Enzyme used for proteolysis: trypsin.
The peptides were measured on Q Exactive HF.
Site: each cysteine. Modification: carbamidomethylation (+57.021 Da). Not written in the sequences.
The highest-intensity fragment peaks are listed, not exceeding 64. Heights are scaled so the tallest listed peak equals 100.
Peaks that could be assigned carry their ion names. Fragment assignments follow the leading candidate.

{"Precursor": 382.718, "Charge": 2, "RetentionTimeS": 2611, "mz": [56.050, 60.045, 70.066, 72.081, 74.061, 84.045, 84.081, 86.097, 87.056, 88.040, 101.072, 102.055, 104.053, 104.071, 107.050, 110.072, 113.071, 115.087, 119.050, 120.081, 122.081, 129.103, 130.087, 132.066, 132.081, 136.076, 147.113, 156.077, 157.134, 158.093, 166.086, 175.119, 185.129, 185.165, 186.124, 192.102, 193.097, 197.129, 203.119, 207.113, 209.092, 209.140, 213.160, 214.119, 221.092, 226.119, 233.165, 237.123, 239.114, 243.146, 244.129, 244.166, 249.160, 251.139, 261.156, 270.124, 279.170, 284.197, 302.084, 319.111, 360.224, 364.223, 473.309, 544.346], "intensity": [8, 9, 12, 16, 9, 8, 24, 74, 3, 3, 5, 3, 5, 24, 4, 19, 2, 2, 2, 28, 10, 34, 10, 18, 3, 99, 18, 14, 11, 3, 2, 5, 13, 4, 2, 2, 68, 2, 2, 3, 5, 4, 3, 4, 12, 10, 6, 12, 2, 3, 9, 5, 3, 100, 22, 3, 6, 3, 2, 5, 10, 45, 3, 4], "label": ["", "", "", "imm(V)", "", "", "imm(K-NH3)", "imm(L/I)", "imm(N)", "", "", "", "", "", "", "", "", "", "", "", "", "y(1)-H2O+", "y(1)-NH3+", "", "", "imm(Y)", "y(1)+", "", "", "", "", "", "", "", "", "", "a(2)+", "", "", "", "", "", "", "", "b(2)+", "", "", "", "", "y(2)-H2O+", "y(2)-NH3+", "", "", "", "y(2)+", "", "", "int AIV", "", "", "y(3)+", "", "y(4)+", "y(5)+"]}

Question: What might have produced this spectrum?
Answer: GYAIVNK, very strong

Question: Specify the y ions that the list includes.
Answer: y1, y2, y3, y4 and y5.

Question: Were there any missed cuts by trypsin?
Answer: Count: 0.